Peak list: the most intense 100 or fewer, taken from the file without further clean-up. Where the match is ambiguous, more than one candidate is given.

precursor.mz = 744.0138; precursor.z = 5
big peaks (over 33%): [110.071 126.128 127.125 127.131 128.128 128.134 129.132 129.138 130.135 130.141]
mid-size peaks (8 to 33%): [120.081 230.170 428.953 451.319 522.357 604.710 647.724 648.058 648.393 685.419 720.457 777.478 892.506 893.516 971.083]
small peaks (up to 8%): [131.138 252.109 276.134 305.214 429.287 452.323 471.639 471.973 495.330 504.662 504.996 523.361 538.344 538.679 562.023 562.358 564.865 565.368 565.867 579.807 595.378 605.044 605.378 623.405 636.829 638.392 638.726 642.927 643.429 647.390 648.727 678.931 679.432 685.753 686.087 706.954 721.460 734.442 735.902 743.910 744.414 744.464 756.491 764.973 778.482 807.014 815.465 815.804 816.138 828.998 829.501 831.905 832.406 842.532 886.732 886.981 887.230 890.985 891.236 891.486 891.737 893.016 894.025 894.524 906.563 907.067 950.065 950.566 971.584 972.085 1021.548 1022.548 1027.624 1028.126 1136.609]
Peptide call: [+304.2071]-K[+304.2071]K[+304.2071]DQVTAQEIFQDNHEDGPTAK[+304.2071] 99%
Modified residues: a TMTpro tag on the N-terminus, a TMTpro tag on K1, a TMTpro tag on K2 and a TMTpro tag on K22
Theoretical neutral mass: 3715.0323 Da
Error: +0.1 ppm
Matched intensity: 90%
Cleavages seen: 18 of 21
Source protein: X-ray repair cross-complementing protein 5 (XRCC5, P13010)
Protein positions: 544-565
Taxon: Homo sapiens
Order not fixed by the main ion series: K1-D3, Q12-D13
Explained peaks: 110.071 Imm-H | 120.081 Imm-F | 126.128 tag reporter | 127.125 tag reporter | 127.131 tag reporter | 128.128 tag reporter | 128.134 tag reporter | 129.132 tag reporter | 129.138 tag reporter | 130.135 tag reporter | 130.141 tag reporter | 131.138 tag reporter | 252.109 internal NH | 276.134 internal FQ | 305.214 intact tag | 428.953 b3+++ | 429.287 b3+++ 13C | 451.319 y1 | 452.323 y1 13C | 471.639 b4+++ | 471.973 b4+++ 13C | 504.662 b5+++ | 504.996 b5+++ 13C | 522.357 y2 | 523.361 y2 13C | 538.344 b6+++ | 538.679 b6+++ 13C | 562.023 b7+++ | 562.358 b7+++ 13C | 579.807 y8++ | 604.710 b8+++ | 605.044 b8+++ 13C | 605.378 b8+++ 13C2 | 623.405 y3 | 636.829 y9++ | 642.927 b3++ | 643.429 b3++ 13C | 647.724 b9+++ | 648.058 b9+++ 13C | 648.393 b9+++ 13C2 | 648.727 b9+++ 13C3 | 685.419 b10+++ | 685.753 b10+++ 13C | 686.087 b10+++ 13C2 | 706.954 b4++ | 720.457 y4 | 721.460 y4 13C | 734.442 b11+++ | 756.491 b5++ | 777.478 y5 | 778.482 y5 13C | 807.014 b6++ | 815.465 b13+++ | 815.804 b13+++ 13C | 816.138 b13+++ 13C2 | 831.905 y12++ | 832.406 y12++ 13C | 842.532 b7++ | 892.506 y6 | 893.516 y6 13C | 894.524 y6 13C2 | 906.563 b8++ | 907.067 b8++ 13C | 971.083 b9++ | 971.584 b9++ 13C | 972.085 b9++ 13C2 | 1021.548 y7 | 1022.548 y7 13C | 1027.624 b10++ | 1028.126 b10++ 13C

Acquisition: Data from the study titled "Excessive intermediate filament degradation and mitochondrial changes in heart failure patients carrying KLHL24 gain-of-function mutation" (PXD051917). Organism: Homo sapiens. The enzyme used for digestion was trypsin. Acquisition details: instrument Orbitrap Exploris 480, fragmentation HCD.